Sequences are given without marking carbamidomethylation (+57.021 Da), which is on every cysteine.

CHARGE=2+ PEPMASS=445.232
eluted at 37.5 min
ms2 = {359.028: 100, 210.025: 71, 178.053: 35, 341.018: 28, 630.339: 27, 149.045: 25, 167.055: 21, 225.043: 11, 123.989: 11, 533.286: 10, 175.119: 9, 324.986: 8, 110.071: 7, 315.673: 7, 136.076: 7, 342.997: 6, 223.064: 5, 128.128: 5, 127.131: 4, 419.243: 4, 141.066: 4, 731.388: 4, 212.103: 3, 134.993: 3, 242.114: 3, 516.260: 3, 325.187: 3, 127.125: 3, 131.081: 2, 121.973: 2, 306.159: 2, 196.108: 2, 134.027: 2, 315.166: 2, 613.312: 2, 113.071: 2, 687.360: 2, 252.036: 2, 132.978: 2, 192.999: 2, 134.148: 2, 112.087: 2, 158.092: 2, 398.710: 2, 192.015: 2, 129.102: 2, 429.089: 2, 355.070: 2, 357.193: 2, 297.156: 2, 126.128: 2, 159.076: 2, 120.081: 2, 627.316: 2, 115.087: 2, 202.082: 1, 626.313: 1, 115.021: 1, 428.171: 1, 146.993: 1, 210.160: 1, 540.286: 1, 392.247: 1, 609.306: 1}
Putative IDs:
  GTTPNLMR (prob. 0.99)
PTMs: none | Matched intensity: 17% | Backbone bonds with an ion: 6 of 7 | Protein match: Mitochondrial brown fat uncoupling protein 1 (Ucp1, P12242) | Organism: Mus musculus | Order taken from the database: G1-T2
Fragment annotation: y1 (175.119); y2 (306.159); y3 (419.243); y4 (533.286); y5 (630.339); y5++ (315.673); y6 (731.388); b2 (159.076); y1-NH3 (158.092); y4-NH3 (516.260); y5-NH3 (613.312); y6-H2O++ (357.193); b2-H2O (141.066); b3-H2O (242.114); a2 (131.081); imm. R-NH3 (112.087)

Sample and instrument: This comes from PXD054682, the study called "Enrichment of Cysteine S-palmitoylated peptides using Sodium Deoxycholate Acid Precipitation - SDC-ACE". Species listed for the study: Acyrthosiphon pisum and Mus musculus. Digest: trypsin. Which fragmentation method? HCD.